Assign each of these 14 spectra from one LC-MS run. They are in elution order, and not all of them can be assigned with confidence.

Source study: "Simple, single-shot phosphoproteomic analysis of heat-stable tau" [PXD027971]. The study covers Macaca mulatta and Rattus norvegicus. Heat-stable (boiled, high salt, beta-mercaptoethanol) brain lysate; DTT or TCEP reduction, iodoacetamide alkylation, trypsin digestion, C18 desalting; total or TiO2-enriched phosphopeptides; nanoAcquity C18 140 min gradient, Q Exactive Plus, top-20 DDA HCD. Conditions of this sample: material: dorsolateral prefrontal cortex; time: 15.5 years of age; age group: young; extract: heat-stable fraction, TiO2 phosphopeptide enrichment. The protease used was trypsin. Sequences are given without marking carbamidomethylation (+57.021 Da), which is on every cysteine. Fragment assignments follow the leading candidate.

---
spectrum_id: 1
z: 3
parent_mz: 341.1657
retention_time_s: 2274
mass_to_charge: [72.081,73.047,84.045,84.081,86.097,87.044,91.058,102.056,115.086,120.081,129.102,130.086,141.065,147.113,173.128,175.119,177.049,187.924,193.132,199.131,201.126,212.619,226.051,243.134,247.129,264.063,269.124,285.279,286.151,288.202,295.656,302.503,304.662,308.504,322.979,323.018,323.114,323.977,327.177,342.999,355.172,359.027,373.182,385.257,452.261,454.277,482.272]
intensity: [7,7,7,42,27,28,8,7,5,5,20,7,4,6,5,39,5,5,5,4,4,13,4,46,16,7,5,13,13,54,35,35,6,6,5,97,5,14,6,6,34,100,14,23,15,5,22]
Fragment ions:
288.202 y2
175.119 y1
355.172 b3-H2O
86.097 immonium L/I
385.257 y3
373.182 b3
286.151 b2
84.045 immonium E-H2O
102.056 a1
308.504 precursor-H3PO4^3
454.277 y4-H3PO4
269.124 b2-NH3
193.132 y3^2
Ranking: {"ERSPS(+79.97)PLR": "85%", "ERS(+79.97)PSPLR": "10%"}
The fragments leave the site open.
Calculated mass: 1020.4754 Da | Bond coverage: 5 of 7

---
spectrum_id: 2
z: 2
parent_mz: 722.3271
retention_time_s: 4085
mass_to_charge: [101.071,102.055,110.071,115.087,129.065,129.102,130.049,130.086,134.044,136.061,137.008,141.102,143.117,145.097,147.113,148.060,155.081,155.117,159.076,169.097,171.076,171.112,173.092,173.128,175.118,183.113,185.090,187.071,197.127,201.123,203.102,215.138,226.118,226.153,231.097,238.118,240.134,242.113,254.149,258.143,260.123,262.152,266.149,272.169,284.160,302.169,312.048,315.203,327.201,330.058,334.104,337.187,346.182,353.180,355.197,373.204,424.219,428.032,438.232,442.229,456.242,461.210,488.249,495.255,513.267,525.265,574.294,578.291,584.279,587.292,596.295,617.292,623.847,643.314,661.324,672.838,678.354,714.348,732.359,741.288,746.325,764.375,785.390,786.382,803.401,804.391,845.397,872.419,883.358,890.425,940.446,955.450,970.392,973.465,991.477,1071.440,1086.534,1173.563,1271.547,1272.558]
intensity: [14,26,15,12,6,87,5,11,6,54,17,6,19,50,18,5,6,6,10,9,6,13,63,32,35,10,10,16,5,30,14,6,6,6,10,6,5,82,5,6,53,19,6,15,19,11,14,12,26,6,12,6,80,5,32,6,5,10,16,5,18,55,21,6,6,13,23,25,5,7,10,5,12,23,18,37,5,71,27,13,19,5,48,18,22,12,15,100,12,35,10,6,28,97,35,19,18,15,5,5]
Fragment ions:
872.419 y9-H3PO4
973.465 y10-H3PO4
242.113 b3-H2O
346.182 y3
714.348 y7-H3PO4
173.092 b2
461.210 y4
260.123 b3
145.097 a2
785.390 y8-H3PO4
175.118 y1
355.197 b4-H2O
173.128 internal SL-CO
201.123 internal SL
970.392 y9
643.314 y6-H3PO4
574.294 y5
1071.440 y10
284.160 internal SLT-H2O
1086.534 y11-H3PO4
456.242 b5-H2O
1173.563 y12-H3PO4
741.288 y6
883.358 y8
302.169 internal SLT
183.113 internal SL-H2O
159.076 internal AS
587.292 y12-H3PO4^2
373.204 b4
215.138 internal LT
155.081 b2-H2O
1272.558 y12 M+1
1271.547 y12
197.127 internal LT-H2O
Ranking: {"TASLTSAAS(+79.97)IDGNR": "95%"}
Calculated mass: 1442.6403 Da | Bond coverage: 10 of 13

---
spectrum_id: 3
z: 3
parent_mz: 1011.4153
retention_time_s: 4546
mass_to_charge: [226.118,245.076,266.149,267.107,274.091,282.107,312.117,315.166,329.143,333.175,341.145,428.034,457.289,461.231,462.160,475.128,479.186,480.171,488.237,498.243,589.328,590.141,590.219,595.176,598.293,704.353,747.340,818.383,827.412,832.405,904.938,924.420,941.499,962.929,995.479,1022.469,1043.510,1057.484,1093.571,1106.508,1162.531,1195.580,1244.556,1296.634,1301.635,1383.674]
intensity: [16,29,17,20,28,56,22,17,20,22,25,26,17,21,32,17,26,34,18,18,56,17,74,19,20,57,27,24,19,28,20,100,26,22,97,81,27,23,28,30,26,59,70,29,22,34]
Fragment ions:
924.420 y16^2
995.479 y8
1022.469 y18^2
1195.580 y10
704.353 y6
589.328 y5
1383.674 y12
1106.508 y20-H3PO4^2
1296.634 y11
832.405 y7
341.145 internal PDQ
333.175 y3
461.231 y4
598.293 y10^2
595.176 b5
498.243 y8^2
315.166 y3-H2O
Ranking: {"QSS(+79.97)PDQVS(+79.97)PVSEM(+15.99)TSTSLYQDKQEGK": "65%", "QS(+79.97)SPDQVS(+79.97)PVSEM(+15.99)TSTSLYQDKQEGK": "20%", "something else": "15%"}
The fragments leave the site open.

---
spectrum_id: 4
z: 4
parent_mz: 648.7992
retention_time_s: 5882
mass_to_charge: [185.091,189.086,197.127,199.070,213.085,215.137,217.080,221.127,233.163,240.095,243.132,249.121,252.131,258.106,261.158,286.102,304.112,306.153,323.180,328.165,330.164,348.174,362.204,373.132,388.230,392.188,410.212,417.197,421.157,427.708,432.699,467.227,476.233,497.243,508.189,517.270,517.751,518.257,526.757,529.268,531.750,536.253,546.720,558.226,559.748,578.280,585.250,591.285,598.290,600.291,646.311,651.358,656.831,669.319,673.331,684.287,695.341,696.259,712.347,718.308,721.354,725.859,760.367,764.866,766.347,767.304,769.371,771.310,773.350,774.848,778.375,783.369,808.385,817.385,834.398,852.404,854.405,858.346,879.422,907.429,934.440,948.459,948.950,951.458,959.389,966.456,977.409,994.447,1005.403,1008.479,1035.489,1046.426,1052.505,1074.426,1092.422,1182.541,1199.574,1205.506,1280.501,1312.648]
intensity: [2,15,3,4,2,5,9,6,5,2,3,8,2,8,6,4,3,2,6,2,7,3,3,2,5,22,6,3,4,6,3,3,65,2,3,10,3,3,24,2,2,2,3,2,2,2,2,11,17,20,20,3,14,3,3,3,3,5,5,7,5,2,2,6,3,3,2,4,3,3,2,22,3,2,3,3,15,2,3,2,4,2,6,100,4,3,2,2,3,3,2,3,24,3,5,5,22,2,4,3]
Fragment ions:
951.458 y8
476.233 y8^2
526.757 y9^2
1052.505 y9
392.188 y6^2
783.369 y6
1199.574 y10
646.311 y5
600.291 y10^2
598.290 b6-H3PO4
189.086 b2
854.405 y7
656.831 y11^2
591.285 y10-H2O^2
517.270 y4
217.080 internal SE
258.106 b3-H2O
249.121 internal FT
330.164 internal SEI
221.127 internal FT-CO
261.158 internal IF
948.950 y17^2
427.708 y7^2
764.866 y13^2
388.230 y3
721.354 y12^2
215.137 internal EI-CO
233.163 internal IF-CO
712.347 y12-H2O^2
696.259 b6
1182.541 b12-H3PO4
286.102 internal SSE-H2O
1280.501 b12
959.389 b9-H2O
421.157 internal PRS(+79.97)
934.440 y8-NH3
199.070 internal SE-H2O
348.174 b7-H3PO4^2
304.112 internal SSE
1046.426 b10-H2O
508.189 internal SPRS(+79.97)
1312.648 y11
467.227 y8-H2O^2
966.456 b10-H3PO4
879.422 b9-H3PO4
417.197 internal SSEI
518.257 y9-H2O^2 M+1
695.341 b7-H3PO4
517.751 y9-H2O^2
362.204 internal IFT
243.132 internal EI
808.385 y14^2
766.347 y6-NH3
306.153 internal PAH
977.409 b9
373.132 internal EEN
185.091 internal SP
529.268 b5
585.250 internal PPSSSE
Ranking: {"TSSPRS(+79.97)PPSSSEIFTPAHEENVR": "65%", "TSS(+79.97)PRSPPSSSEIFTPAHEENVR": "30%"}
The fragments leave the site open.

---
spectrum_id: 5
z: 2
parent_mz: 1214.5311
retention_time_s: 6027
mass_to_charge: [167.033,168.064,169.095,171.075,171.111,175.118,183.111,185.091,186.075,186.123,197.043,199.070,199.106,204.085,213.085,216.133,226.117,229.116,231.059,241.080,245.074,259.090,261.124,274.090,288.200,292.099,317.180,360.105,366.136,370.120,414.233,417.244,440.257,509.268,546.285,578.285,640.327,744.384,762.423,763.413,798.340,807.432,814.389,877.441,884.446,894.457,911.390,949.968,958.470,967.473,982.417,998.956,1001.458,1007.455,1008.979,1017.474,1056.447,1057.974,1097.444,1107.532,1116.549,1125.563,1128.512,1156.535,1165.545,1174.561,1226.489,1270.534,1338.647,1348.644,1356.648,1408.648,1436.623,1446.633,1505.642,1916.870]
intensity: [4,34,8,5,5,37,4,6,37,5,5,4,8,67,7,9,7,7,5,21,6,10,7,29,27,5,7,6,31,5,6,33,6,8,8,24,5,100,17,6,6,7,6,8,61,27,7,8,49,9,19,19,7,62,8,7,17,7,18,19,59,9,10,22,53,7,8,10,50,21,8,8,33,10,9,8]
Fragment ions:
744.384 y6
1007.455 y18-H3PO4^2
884.446 y8-H3PO4
1165.545 precursor-H3PO4^2
1338.647 y12-H3PO4
175.118 y1
1436.623 y12
417.244 y3
288.200 y2
894.457 b9-H3PO4
241.080 internal EE-H2O
982.417 y8
1097.444 y9
1056.447 y18^2
259.090 internal EE
1446.633 b13
1128.512 y10-H3PO4
1505.642 y13-H3PO4
216.133 b2
199.106 b2-NH3
546.285 y4
509.268 internal PPSNL
1226.489 y10
911.390 y7
1057.974 y19-H3PO4^2
807.432 b8-H2O
317.180 b3
185.091 internal PS
414.233 b4
245.074 internal ED
Ranking: {"SKTPPSNLS(+79.97)PIEDAS(+79.97)PTEELR": "80%", "SKTPPS(+79.97)NLSPIEDAS(+79.97)PTEELR": "10%"}
The fragments leave the site open.

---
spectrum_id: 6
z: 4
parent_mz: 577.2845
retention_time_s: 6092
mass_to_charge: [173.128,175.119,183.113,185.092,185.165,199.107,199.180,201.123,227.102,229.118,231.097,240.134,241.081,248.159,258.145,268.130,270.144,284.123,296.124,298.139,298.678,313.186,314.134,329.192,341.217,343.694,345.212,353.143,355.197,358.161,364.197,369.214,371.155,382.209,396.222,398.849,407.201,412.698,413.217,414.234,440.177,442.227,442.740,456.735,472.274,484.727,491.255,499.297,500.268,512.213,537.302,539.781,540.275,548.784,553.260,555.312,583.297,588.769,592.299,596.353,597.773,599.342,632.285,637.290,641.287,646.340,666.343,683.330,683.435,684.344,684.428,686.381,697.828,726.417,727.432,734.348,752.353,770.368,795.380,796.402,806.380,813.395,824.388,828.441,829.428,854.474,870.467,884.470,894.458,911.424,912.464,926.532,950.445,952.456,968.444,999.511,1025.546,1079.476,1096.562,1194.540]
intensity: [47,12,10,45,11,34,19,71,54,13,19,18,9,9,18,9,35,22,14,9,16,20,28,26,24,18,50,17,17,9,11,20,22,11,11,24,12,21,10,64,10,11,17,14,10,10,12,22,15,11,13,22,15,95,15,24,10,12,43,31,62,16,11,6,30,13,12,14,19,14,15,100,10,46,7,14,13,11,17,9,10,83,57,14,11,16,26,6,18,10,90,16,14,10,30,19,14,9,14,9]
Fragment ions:
548.784 y11-H3PO4^2
912.464 b8
813.395 b7
201.123 internal LS
414.234 y4-H3PO4
597.773 y11^2
824.388 y7
227.102 internal PE
345.212 y3
173.128 internal LS-CO
726.417 y7-H3PO4
185.092 b2
592.299 y12-H3PO4^2
199.107 internal PT
968.444 y9
641.287 y12^2
314.134 b3
870.467 y9-H3PO4
398.849 y11^3
555.312 b5
371.155 internal SPEG
284.123 internal PEG
412.698 y7^2
313.186 internal PSK
999.511 y10-H3PO4
894.458 b8-H2O
258.145 internal EK
240.134 internal EK-H2O
795.380 b7-H2O
355.197 internal PEK
500.268 internal EKIE
296.124 b3-H2O
1025.546 b9
1096.562 y11-H3PO4
456.735 b8^2
229.118 internal EV
537.302 b5-H2O
407.201 b7^2
588.769 y11-H2O^2
666.343 b6-H2O
632.285 y12-H2O^2
512.213 y4
442.227 b4
183.113 internal LS-H2O
484.727 y9^2
697.828 y13^2
806.380 y7-H2O
911.424 y8
1194.540 y11
1079.476 y10-H2O
248.159 y2
358.161 internal EEV
884.470 a8
Ranking: {"SPEKIEEVLSPEGSPSKS(+79.97)PTK": "99%"}
Calculated mass: 2305.1090 Da | Bond coverage: 14 of 20

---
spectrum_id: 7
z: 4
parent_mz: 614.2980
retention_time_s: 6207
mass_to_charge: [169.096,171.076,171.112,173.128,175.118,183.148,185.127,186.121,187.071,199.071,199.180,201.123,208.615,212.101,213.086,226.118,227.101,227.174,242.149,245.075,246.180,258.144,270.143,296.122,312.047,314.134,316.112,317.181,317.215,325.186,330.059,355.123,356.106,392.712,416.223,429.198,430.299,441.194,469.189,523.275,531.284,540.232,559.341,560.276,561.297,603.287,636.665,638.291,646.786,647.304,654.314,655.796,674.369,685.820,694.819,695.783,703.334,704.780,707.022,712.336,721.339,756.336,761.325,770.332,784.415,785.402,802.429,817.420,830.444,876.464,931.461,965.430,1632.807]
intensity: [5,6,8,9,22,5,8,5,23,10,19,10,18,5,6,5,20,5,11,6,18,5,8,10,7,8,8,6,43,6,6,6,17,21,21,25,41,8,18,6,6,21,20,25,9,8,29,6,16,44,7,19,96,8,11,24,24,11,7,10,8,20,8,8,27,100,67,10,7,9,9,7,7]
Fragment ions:
785.402 y7-NH3
674.369 y6
802.429 y7
317.215 y3
430.299 y4
784.415 y7-H2O
429.198 internal DEIA
187.071 b2
392.712 y7-H2O^2
559.341 y5
227.101 internal PE
199.180 internal LI-CO
246.180 y2
242.149 internal IQ
704.780 b13-H2O^2
201.123 internal SL
296.122 internal PES-H2O
173.128 internal SL-CO
316.112 b3
171.112 internal AV
314.134 internal PES
761.325 b14-H2O^2
721.339 b14-H3PO4^2
185.127 internal IA
770.332 b14^2
245.075 internal DE
355.123 b4-H2O
227.174 internal LI
258.144 internal KE
Ranking: {"ADEGKKETS(+79.97)PESSLIQDEIAVK": "65%", "ADEGKKET(+79.97)SPESSLIQDEIAVK": "10%", "ADEGKKETSPES(+79.97)SLIQDEIAVK": "10%", "something else": "15%"}
The fragments leave the site open.

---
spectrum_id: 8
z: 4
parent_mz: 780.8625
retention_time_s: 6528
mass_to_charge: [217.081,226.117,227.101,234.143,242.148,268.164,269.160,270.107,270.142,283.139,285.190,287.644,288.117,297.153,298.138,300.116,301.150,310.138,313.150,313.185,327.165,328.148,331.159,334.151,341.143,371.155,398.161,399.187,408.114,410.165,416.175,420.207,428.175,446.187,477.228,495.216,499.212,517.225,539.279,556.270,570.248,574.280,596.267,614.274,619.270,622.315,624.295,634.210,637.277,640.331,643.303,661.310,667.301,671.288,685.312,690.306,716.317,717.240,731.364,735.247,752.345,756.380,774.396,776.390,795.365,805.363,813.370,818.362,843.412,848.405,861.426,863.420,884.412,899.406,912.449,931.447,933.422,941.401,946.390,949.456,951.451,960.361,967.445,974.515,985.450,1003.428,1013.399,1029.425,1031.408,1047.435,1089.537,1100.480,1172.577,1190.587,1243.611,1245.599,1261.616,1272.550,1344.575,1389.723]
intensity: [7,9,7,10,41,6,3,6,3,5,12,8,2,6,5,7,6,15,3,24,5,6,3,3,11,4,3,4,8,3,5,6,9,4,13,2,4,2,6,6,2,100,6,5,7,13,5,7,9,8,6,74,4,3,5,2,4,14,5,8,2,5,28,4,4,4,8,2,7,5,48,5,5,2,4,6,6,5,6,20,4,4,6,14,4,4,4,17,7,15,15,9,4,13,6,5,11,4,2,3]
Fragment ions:
574.280 y6
661.310 y7
861.426 y9
242.148 b3
774.396 y8
313.185 b4
949.456 b10-H3PO4
1029.425 b10-H2O
1089.537 y11
310.138 internal PET-H2O
1047.435 b10
974.515 y10
622.315 b7-H3PO4
477.228 y5
1190.587 y12
285.190 a4
1261.616 y13
341.143 internal PGGE
234.143 y2
226.117 internal PAG
428.175 internal PGGES
408.114 internal PET(+79.97)
287.644 y6^2
843.412 y9-H2O
217.081 internal SE
227.101 internal PE
634.210 internal PET(+79.97)PE
297.153 internal PAGA
420.207 y4
1243.611 y13-H2O
643.303 y7-H2O
301.150 internal TAQ
556.270 y6-H2O
328.148 internal PET
539.279 b6
270.107 internal ASE-H2O
946.390 b9
416.175 internal QATD
848.405 b9-H3PO4
298.138 internal APE
327.165 internal TPAG
283.139 internal TAQ-H2O
1245.599 b14-H3PO4
1272.550 b13
1172.577 y12-H2O
399.187 internal ETPA
331.159 y7^2
270.142 internal TPA
288.117 internal ASE
Ranking: {"AGLAPET(+79.97)PETPAGASETAQATDLSLSPGGESK": "80%", "AGLAPETPET(+79.97)PAGASETAQATDLSLSPGGESK": "20%"}
The fragments leave the site open.

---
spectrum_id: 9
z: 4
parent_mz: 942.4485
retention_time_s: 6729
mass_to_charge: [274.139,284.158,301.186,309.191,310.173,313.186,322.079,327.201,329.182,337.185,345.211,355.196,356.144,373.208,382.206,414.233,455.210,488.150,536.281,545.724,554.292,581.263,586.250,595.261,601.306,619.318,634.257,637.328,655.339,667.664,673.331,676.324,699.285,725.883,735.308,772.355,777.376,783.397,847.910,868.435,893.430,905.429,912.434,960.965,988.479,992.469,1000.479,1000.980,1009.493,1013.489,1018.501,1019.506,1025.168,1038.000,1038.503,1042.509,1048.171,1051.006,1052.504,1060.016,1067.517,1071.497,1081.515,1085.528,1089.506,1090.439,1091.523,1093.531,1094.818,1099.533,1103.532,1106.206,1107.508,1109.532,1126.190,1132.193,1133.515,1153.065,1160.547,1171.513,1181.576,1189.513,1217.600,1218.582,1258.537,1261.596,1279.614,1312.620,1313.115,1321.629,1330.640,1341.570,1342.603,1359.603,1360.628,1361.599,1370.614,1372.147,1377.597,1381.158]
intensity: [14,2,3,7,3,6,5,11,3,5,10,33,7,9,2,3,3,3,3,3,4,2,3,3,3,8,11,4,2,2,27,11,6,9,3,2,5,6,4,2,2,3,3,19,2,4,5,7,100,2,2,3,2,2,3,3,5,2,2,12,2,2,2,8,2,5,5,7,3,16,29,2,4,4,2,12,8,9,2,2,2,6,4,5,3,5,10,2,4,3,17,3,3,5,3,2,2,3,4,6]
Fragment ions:
1009.493 y17^2
355.196 b4-H2O
1103.532 y19^2
673.331 y17^3
960.965 y16^2
1330.640 y23^2
274.139 b3
1132.193 y30^3
1060.016 y18^2
327.201 internal KTP
634.257 internal PGS(+79.97)PSK
676.324 y6
345.211 a4
725.883 y12^2
1153.065 y20^2
373.208 b4
309.191 internal KTP-H2O
356.144 internal PEE
1000.980 y17-NH3^2
1381.158 y24^2
313.186 internal PSK
783.397 y13^2
322.079 internal PGS(+79.97)
777.376 y7
1000.479 y17-H2O^2
1107.508 b11
455.210 internal PEEV
1372.147 y24-H2O^2
912.434 y15^2
905.429 y8
1321.629 y23-H2O^2
414.233 internal PSKT
1051.006 y18-H2O^2
1126.190 b31^3
1025.168 y27^3
1181.576 y10
772.355 b15-H2O^2
1052.504 b21-H3PO4^2
Ranking: {"ATTVPGS(+79.97)PSKTPEEVSTPPEEDRLYLQTPTSSER": "80%", "ATTVPGSPS(+79.97)KTPEEVSTPPEEDRLYLQTPTSSER": "15%"}
The fragments leave the site open.

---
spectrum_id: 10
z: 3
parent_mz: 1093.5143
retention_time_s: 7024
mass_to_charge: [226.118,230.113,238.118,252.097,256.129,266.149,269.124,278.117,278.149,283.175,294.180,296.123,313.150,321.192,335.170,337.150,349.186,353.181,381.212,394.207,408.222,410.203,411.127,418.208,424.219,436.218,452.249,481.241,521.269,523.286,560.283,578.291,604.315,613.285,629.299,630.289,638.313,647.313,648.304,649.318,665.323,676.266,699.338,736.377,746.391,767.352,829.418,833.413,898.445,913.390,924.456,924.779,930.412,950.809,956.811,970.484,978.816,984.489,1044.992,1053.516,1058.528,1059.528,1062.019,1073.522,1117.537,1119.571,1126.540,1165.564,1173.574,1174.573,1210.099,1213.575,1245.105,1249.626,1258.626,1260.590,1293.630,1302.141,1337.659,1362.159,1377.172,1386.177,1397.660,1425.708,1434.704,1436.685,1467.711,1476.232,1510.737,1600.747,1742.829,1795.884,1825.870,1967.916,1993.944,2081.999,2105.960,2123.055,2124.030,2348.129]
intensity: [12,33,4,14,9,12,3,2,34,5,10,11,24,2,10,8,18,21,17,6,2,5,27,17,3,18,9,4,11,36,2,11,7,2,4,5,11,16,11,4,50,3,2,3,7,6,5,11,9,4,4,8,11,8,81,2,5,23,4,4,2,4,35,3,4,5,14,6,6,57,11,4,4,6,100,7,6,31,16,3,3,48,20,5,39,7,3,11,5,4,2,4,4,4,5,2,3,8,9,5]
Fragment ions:
1258.626 y23^2
956.811 y27^3
1174.573 y21^2
665.323 b7-H3PO4
1386.177 y26^2
1434.704 y27^2
523.286 y5
1062.019 y19^2
230.113 b2
1302.141 y24^2
411.127 b3
313.150 b3-H3PO4
984.489 b19-H3PO4^2
353.181 internal PPAS
1397.660 y13
381.212 y3
1337.659 y25^2
1126.540 y10
266.149 internal PPA
226.118 internal PQ
638.313 y6
930.412 y8
578.291 b6-H3PO4
521.269 internal PPASPA
833.413 b9-H3PO4
1210.099 y22^2
1476.232 y28-H3PO4^2
294.180 y2
452.249 y4
256.129 internal PAS
898.445 y16^2
1249.626 y23-H2O^2
1165.564 y21-H2O^2
767.352 y7
1293.630 y24-NH3^2
394.207 internal PAPQ
410.203 b4-H3PO4
1510.737 y14
1425.708 y27-H2O^2
2348.129 y21
1213.575 y11
1795.884 y16
238.118 internal PAS-H2O
913.390 b9-H2O
1117.537 y20-NH3^2
1377.172 y26-H2O^2
676.266 b6
424.219 internal PQPT
699.338 y13^2
1058.528 b11-H3PO4
Ranking: {"TQT(+79.97)PPASPAPQPTEERLPSSPVYEDAASFK": "98%"}
Calculated mass: 3277.5180 Da | Bond coverage: 21 of 29

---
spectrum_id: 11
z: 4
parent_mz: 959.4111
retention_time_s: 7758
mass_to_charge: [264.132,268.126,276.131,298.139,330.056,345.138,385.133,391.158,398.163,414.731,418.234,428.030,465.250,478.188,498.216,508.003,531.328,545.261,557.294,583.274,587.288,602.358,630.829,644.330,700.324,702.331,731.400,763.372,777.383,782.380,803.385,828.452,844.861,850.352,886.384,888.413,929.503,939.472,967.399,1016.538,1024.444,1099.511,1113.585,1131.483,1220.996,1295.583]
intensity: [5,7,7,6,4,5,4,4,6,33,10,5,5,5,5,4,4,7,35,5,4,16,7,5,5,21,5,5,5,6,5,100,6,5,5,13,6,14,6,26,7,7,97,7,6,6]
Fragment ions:
828.452 y7
1113.585 y10
557.294 y10^2
414.731 y7^2
1016.538 y9
602.358 y5
888.413 y16-NH3^2
418.234 y3
276.131 b3
630.829 y11^2
298.139 internal PEA
929.503 y8
782.380 y14^2
731.400 y6
478.188 b5
465.250 y8^2
886.384 b16-NH3^2
531.328 y4
391.158 b4
Ranking: {"GFADSLEQTNHEKDSESS(+79.97)NDDTSFPSTPEAIKDR": "25%", "GFADSLEQTNHEKDS(+79.97)ESSNDDTSFPSTPEAIKDR": "25%", "GFADSLEQTNHEKDSES(+79.97)SNDDTSFPSTPEAIKDR": "25%", "GFADSLEQT(+79.97)NHEKDSESSNDDTSFPSTPEAIKDR": "10%", "something else": "15%"}
The fragments leave the site open.

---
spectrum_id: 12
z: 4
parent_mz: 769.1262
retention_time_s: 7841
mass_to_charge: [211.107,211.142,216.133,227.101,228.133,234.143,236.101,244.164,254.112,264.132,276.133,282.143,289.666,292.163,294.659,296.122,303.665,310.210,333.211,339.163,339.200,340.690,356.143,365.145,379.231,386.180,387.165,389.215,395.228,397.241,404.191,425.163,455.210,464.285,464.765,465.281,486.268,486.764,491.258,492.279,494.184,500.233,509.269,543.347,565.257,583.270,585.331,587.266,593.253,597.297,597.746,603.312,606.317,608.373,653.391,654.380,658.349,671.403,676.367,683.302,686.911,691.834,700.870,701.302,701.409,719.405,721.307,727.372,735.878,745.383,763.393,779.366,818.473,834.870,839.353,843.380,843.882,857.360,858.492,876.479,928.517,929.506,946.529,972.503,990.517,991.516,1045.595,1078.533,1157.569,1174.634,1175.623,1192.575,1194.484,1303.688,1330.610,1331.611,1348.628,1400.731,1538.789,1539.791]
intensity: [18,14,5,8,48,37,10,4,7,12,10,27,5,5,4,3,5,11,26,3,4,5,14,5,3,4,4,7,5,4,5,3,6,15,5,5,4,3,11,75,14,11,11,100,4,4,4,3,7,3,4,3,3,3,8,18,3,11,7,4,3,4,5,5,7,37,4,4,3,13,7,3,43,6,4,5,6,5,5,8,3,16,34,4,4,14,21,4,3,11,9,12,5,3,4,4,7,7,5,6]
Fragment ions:
543.347 y5
492.279 internal PPSPL
228.133 b2
818.473 y7
719.405 b7
234.143 y2
946.529 y8
282.143 internal PPS
333.211 y3
1045.595 y9
211.107 b2-NH3
654.380 y6-NH3
929.506 y8-NH3
356.143 internal PEE
211.142 internal PL
264.132 internal PPS-H2O
1174.634 y10
509.269 b5
310.210 internal PIV
491.258 b5-H2O
500.233 internal PSSID
671.403 y6
276.133 internal QF
227.101 internal PE
653.391 y6-H2O
1400.731 y12
455.210 internal PEEV
700.870 y12^2
404.191 internal QFQ
464.765 y8-H2O^2
216.133 y2-H2O
395.228 internal PSPL
583.270 internal PEEVQ
397.241 internal PIVS
990.517 b10
339.200 internal QPI
972.503 b10-H2O
486.268 internal FQPI
928.517 y8-H2O
606.317 b6
587.266 internal PSSIDS
1303.688 y11
Ranking: {"VQPPSPLPSSIDSNSS(+79.97)PEEVQFQPIVSK": "40%", "VQPPSPLPSSIDS(+79.97)NSSPEEVQFQPIVSK": "25%", "VQPPSPLPSSIDSNS(+79.97)SPEEVQFQPIVSK": "20%"}
The fragments leave the site open.

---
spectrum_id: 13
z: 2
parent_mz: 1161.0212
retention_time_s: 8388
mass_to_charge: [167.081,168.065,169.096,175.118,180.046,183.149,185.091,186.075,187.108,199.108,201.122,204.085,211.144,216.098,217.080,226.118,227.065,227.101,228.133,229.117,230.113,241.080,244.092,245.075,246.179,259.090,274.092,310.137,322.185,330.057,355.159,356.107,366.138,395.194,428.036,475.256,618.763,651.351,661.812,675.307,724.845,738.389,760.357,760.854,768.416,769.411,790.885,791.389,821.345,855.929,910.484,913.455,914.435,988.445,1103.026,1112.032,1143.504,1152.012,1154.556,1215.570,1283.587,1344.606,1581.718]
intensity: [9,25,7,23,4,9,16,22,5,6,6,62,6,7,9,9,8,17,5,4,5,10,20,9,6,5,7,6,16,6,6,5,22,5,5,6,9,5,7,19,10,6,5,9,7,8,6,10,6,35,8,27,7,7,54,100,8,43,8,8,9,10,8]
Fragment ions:
1112.032 precursor-H3PO4^2
1152.012 precursor-H2O^2
855.929 y14^2
175.118 y1
322.185 y2
1344.606 y11
1215.570 y10
738.389 y6
821.345 b7
651.351 y5
Ranking: {"ELSNS(+79.97)PLRENSFESSLEFR": "75%", "ELS(+79.97)NSPLRENSFESSLEFR": "15%"}
The fragments leave the site open.

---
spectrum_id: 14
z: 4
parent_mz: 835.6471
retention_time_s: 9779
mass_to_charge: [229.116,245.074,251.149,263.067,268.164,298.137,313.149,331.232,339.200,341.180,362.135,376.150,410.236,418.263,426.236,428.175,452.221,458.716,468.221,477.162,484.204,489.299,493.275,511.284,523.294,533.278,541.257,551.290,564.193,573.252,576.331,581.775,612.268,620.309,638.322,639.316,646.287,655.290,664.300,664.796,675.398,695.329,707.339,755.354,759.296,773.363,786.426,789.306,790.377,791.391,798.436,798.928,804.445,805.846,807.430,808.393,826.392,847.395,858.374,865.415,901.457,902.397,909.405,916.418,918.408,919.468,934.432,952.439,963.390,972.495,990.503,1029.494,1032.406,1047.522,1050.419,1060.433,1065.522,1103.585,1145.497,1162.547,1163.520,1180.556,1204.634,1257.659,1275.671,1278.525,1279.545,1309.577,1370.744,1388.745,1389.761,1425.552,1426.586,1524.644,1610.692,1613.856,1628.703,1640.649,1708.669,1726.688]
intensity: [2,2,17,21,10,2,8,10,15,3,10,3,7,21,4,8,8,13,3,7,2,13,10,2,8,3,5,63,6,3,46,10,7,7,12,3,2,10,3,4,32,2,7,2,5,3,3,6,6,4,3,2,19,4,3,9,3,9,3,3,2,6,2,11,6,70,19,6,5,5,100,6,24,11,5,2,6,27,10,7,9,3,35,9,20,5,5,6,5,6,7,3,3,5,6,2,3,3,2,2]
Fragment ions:
990.503 y10
919.468 y9
551.290 b5
576.331 y6
1204.634 y12
675.398 y7
1103.585 y11
1032.406 b10-H2O
418.263 y4
263.067 internal DM(+15.99)
1275.671 y13
804.445 y8
251.149 b2
339.200 internal PQL
489.299 y5
638.322 b6
1145.497 b11-H2O
362.135 internal DM(+15.99)V
331.232 y3
1257.659 y13-H2O
808.393 b8-H3PO4
523.294 a5
452.221 b4
313.149 internal SPQ
428.175 internal DSPQ
707.339 b7-H3PO4
477.162 internal DM(+15.99)VD
620.309 b6-H2O
410.236 internal PQLA
1388.745 y14
1065.522 b11-H3PO4
952.439 b10-H3PO4
1278.525 b12
1050.419 b10
972.495 y10-H2O
1370.744 y14-H2O
963.390 b9
664.796 b13-H3PO4^2 M+1
376.150 internal IDM(+15.99)
798.436 y16-H2O^2
786.426 y8-H2O
664.300 b13-H3PO4^2
1180.556 b12-H3PO4
1628.703 b16-H3PO4
807.430 y16^2
1425.552 b13
573.252 b11-H2O^2
533.278 b5-H2O
865.415 b9-H3PO4
229.116 internal ID
798.928 y16-NH3^2
511.284 internal PQLAT
245.074 internal DE
901.457 y9-H2O
1613.856 y16
1726.688 b16
1708.669 b16-H2O
Ranking: {"HLSNVSS(+79.97)TGSIDM(+15.99)VDSPQLATLADEVSASLAK": "70%", "HLSNVSST(+79.97)GSIDM(+15.99)VDSPQLATLADEVSASLAK": "20%"}
The fragments leave the site open.